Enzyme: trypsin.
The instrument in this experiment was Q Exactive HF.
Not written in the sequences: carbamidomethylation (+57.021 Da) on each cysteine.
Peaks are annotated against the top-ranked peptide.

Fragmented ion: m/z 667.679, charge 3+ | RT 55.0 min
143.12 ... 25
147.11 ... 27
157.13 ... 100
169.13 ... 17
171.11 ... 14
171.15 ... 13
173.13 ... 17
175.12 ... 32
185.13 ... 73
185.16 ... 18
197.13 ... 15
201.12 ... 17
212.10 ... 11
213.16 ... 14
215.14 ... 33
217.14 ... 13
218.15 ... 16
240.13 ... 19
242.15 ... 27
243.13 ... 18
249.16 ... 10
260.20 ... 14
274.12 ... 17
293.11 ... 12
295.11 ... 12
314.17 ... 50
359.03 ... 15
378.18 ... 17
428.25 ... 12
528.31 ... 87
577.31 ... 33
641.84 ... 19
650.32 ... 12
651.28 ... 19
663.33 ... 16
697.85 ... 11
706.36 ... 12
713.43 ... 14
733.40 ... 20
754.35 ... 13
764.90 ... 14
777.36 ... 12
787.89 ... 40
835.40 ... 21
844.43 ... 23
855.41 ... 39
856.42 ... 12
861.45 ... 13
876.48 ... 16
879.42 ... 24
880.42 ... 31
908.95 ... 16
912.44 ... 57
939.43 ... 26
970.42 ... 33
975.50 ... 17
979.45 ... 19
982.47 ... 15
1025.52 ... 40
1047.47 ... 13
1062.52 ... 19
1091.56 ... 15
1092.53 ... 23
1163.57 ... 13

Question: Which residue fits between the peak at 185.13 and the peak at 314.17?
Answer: The match is glutamate (E): gap 129.04, residue mass 129.04.

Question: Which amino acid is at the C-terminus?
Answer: Lysine [K].

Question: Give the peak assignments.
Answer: 147.11 y1, 218.15 y2, 528.31 y5, 912.44 y9, 1025.52 y10, 577.31 y11 2+, 641.84 y12 2+, 706.36 y13 2+, 787.89 y14 2+, 844.43 y15 2+, 908.95 y16 2+, 185.13 b2, 314.17 b3, 201.12 y2-NH3, 697.85 y13-NH3 2+, 157.13 a2, 143.12 LG-CO internal, 171.11 LG internal, 212.10 PN internal, 293.11 YE internal, 428.25 EKLG internal

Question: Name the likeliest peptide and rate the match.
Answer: ALEIYEEKLGPDDPNVAK
P(correct): 99%

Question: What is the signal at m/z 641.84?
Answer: m/z: 641.84 | Ion: y12 2+ | Description: the last 12 residues (EKLGPDDPNVAK), charge 2+

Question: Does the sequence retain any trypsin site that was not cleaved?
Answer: n = 1; after K8.

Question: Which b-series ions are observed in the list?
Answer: b2 and b3.